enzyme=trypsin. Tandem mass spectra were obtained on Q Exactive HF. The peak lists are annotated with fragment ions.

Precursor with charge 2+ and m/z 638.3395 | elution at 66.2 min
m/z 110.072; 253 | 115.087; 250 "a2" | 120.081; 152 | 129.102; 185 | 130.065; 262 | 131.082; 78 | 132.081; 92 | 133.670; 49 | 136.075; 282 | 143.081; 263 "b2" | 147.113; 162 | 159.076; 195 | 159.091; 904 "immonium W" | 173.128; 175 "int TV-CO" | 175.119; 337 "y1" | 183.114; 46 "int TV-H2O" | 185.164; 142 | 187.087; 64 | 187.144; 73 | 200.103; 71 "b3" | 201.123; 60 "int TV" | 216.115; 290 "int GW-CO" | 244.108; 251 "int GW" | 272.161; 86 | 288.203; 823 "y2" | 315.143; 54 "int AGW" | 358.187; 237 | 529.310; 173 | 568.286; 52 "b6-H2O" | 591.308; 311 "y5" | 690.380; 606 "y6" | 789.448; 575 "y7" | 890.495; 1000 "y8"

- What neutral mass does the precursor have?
  Using (m/z − 1.00728) × 2, the mass is 1274.664 Da.

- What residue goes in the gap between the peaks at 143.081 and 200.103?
  A gap of 57.022 fits glycine (G), residue mass 57.021.

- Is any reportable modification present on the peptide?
  No.

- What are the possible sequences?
  AAGWTVVTSDLR (0.99)

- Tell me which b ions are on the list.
  b2 and b3.

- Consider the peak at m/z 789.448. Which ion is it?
  The m/z 789.448 peak is y7, meaning the last 7 residues (VVTSDLR), charge 1+.

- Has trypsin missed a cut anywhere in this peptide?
  Zero missed sites.

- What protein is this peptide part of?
  Short-chain dehydrogenase (MLI01_25380, A0A4Y4BCL9, Microbacterium maritypicum), residues 25 to 36.